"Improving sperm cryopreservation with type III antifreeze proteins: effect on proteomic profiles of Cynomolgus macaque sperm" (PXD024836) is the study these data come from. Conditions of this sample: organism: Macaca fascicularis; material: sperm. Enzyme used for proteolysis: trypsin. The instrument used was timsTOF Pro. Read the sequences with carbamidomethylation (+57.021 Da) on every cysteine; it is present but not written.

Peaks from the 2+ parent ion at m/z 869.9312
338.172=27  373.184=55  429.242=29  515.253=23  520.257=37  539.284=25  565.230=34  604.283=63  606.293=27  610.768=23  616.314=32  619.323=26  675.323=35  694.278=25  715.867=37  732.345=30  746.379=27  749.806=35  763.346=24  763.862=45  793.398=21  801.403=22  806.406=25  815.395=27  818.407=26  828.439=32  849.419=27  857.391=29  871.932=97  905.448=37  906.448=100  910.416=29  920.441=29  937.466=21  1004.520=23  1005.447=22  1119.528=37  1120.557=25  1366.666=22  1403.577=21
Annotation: no ion series assigned
Best candidate: no confident match
Precursor neutral mass: 1737.848 Da